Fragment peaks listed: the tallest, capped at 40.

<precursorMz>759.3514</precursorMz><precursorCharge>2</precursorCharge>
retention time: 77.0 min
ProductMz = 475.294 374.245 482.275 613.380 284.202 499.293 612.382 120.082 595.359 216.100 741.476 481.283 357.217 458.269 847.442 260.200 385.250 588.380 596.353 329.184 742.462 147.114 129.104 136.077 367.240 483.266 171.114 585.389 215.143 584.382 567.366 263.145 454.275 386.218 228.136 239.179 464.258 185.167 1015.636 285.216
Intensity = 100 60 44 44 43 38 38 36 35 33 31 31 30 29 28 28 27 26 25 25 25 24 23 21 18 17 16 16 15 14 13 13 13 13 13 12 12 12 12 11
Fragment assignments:
147.114 → y1
847.442 → y7
129.104 → y1-H2O
120.082 → imm. F
Call: FTDFC[+57.0215]PDNLFNK
Match confidence: 0.40
Lower-ranked matches: n/a
Neutral mass: 1516.688 Da

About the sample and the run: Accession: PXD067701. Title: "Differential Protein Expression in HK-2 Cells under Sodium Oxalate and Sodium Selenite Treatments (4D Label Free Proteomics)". Sample from Homo sapiens. Digestion of the proteins employed trypsin. For these measurements the instrument was Q Exactive and fragmentation was done by HCD.